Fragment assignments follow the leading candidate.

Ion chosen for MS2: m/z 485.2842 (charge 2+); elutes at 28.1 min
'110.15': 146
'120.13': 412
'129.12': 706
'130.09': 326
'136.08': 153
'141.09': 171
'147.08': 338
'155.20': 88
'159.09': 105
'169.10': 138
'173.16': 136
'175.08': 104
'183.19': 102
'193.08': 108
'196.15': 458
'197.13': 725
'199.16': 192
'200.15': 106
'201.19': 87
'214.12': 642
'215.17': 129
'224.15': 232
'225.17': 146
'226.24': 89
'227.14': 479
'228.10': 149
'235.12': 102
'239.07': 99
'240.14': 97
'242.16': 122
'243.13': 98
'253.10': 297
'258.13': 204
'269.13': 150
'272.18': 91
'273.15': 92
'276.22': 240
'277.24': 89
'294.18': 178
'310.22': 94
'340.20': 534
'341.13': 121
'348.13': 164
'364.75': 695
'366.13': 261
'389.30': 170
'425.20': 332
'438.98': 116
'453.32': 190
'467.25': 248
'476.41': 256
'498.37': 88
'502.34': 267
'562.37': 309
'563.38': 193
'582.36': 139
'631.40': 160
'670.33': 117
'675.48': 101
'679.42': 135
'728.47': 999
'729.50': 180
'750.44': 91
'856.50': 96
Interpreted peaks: 728.47 is y6, 129.12 is y1-18, 364.75 is y6^2, 214.12 is a2, 147.08 is y1, 502.34 is y4, 476.41 is precursor-18^2, 276.22 is y2, 224.15 is b2-18, 258.13 is y2-18, 729.50 is y6 isotope, 389.30 is y3, 631.40 is y5, 242.16 is b2
Call: QLPELIEK 99%
PTMs: none
Calculated mass: 968.5542 Da
Error: -0.4 ppm
Bonds covered: 6 of 7
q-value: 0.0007
Measured neutral mass: 968.554 Da
Order taken from the database: Q1-L2

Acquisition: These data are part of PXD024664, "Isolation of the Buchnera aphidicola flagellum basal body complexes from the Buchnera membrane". The sample is from Buchnera aphidicola str. APS (Acyrthosiphon pisum). Experimental condition: strain: APS (symbiont of Acyrthosiphon pisum); material: Buchnera cells isolated from pea aphids; host: Acyrthosiphon pisum line LSR1, 4th instar. The digestion used trypsin. Mass spectrometer used: Orbitrap Fusion. Low-resolution MS/MS; allow 0.5 m/z on fragment masses.